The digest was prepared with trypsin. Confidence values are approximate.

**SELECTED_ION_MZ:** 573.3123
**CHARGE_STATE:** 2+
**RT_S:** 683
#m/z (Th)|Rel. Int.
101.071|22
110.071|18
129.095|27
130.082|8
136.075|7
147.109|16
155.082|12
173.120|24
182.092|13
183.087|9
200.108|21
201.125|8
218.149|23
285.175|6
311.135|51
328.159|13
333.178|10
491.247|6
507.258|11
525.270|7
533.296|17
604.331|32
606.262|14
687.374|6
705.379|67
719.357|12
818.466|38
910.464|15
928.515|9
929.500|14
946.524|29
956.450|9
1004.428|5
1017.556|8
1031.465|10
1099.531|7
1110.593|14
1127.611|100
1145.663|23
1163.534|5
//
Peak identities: 101.07 -> a1; 182.09 -> b2-H2O; 201.13 -> y2-NH3; 218.15 -> y2; 311.14 -> b3-NH3; 328.16 -> b3; 333.18 -> y3; 525.27 -> b5-NH3; 533.30 -> y5; 604.33 -> y6; 687.37 -> y7-H2O; 705.38 -> y7; 818.47 -> y8; 910.46 -> b9-H2O; 928.52 -> y9-H2O; 929.50 -> y9-NH3; 946.52 -> y9; 1017.56 -> y10
Suggested sequence: QAQLTASIN[Deamidated]AK
ID confidence: 99%
Mods: deamidation on N9 | Elemental formula: C48H84N14O18 | Theoretical neutral mass: 1144.6088 Da | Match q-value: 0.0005